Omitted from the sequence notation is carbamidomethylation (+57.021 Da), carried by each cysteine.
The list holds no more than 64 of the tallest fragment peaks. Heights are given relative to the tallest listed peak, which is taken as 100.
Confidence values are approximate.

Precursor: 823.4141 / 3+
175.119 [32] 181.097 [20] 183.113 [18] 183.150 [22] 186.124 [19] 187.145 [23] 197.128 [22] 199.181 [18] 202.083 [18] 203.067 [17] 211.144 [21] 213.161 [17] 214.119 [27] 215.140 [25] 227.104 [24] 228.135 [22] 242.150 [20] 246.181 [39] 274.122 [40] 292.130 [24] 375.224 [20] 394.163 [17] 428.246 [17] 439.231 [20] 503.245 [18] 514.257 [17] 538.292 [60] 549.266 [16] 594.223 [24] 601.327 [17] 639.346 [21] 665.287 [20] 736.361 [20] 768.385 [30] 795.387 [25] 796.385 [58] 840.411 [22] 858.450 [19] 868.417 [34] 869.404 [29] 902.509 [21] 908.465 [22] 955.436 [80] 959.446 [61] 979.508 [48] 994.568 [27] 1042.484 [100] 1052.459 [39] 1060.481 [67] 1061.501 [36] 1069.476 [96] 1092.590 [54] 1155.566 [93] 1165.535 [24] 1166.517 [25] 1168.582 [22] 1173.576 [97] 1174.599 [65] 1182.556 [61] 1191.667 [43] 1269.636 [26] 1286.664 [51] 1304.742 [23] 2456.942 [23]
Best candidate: SDELTHLYTLILNSDNTYEVK, very high
Monoisotopic mass: 2467.2118 Da | Precursor mass error: +3.5 ppm | Explained intensity: 56% | Backbone bonds with an ion: 13 of 20 | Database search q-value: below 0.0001 | Observed mass: 2467.220 Da
Peak assignments:
175.119 [32][?] 181.097 [20][?] 183.113 [18][?] 183.150 [22][?] 186.124 [19][?] 187.145 [23][int. LT-28] 197.128 [22][int. LT-18] 199.181 [18][?] 202.083 [18][int. NS] 203.067 [17][b(2)] 211.144 [21][?] 213.161 [17][?] 214.119 [27][?] 215.140 [25][int. LT] 227.104 [24][?] 228.135 [22][int. LN] 242.150 [20][?] 246.181 [39][y(2)] 274.122 [40][?] 292.130 [24][?] 375.224 [20][y(3)] 394.163 [17][int. TYE] 428.246 [17][?] 439.231 [20][?] 503.245 [18][?] 514.257 [17][?] 538.292 [60][y(4)] 549.266 [16][?] 594.223 [24][?] 601.327 [17][?] 639.346 [21][y(5)] 665.287 [20][b(6)-18] 736.361 [20][y(6)-17] 768.385 [30][a(7)] 795.387 [25][?] 796.385 [58][b(7)] 840.411 [22][?] 858.450 [19][?] 868.417 [34][y(7)] 869.404 [29][?] 902.509 [21][?] 908.465 [22][?] 955.436 [80][y(8)] 959.446 [61][b(8)] 979.508 [48][?] 994.568 [27][?] 1042.484 [100][b(9)-18] 1052.459 [39][y(9)-17] 1060.481 [67][b(9)] 1061.501 [36][?] 1069.476 [96][y(9)] 1092.590 [54][?] 1155.566 [93][b(10)-18] 1165.535 [24][y(10)-17] 1166.517 [25][?] 1168.582 [22][?] 1173.576 [97][b(10)] 1174.599 [65][?] 1182.556 [61][y(10)] 1191.667 [43][?] 1269.636 [26][?] 1286.664 [51][b(11)] 1304.742 [23][?] 2456.942 [23][?]

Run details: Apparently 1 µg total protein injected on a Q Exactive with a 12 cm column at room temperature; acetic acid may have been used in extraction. The proteins were cleaved with trypsin. Acquired with HCD fragmentation.